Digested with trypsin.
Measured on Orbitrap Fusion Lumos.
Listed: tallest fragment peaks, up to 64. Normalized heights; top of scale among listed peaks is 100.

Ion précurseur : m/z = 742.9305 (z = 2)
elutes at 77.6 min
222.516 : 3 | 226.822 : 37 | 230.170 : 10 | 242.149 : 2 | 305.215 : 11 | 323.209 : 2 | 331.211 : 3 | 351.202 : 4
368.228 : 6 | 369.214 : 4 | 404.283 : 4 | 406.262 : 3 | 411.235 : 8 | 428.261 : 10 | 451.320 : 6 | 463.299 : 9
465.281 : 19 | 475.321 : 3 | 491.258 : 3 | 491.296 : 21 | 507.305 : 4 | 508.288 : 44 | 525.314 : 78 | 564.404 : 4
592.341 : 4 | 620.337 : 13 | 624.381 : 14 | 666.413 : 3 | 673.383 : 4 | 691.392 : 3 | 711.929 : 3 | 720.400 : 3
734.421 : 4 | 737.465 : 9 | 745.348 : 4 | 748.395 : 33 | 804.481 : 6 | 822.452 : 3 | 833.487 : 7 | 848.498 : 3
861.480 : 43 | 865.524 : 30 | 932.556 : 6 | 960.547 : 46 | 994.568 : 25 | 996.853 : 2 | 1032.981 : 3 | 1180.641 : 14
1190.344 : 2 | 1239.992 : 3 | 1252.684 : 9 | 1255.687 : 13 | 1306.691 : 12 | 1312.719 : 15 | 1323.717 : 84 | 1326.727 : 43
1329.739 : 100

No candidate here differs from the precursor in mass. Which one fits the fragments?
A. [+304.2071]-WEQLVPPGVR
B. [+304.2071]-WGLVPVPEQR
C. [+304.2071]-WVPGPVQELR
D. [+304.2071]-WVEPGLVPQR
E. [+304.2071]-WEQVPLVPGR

A: [+304.2071]-WEQLVPPGVR. Matched b and y ions stand at 12 for A, 2 for B, 2 for C, 2 for D and 7 for E.

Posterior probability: 0.99
Annotated peaks: 331.211 y3 +GVR, 428.261 y4 +P, 525.314 y5 +P, 624.381 y6 +V, 737.465 y7 +L, 865.524 y8 +Q, 994.568 y9 +E, 491.296 b1 +[+304.2071]-W, 620.337 b2 +E, 748.395 b3 +Q, 861.480 b4 +L, 960.547 b5 +V, 411.235 y4-NH3, 508.288 y5-NH3, 848.498 y8-NH3, 463.299 a1, 592.341 a2, 720.400 a3, 833.487 a4, 932.556 a5, 734.421 parent-NH3++, 242.149 int QL, 351.202 int VPPG, 305.215 whole tag